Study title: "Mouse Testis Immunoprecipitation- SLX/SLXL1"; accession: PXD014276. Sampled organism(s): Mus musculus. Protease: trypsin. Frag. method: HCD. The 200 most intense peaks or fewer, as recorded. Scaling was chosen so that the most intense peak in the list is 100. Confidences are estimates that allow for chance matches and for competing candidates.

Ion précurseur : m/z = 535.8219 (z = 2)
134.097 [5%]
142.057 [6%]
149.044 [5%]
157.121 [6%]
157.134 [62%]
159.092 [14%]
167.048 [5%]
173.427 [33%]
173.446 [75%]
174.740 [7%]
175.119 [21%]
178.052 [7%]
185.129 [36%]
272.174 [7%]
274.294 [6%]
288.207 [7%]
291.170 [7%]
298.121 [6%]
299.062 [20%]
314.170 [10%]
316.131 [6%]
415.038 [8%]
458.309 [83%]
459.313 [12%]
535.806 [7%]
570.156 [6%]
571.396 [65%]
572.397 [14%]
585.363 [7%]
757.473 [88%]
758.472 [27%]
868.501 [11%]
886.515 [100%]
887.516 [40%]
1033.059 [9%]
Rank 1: ALEWLGLIR
Match confidence: almost certain
Mods: none
Precursor error: +0.8 ppm
Bonds covered: 6 of 8
Neutral mass: 1069.629 Da
Order not fixed by the main ion series: A1-L2, G6-L7
Identified fragments:
y7 886.515
y6 757.473
y4 458.309
y5 571.396
a2 157.134
y7 isotope 887.516
b2 185.129
y6 isotope 758.472
y1 175.119
imm(W) 159.092
y5 isotope 572.397
y4 isotope 459.313
y7-H2O 868.501
b3 314.170
y2 288.207
int EW-H2O 298.121
int EW 316.131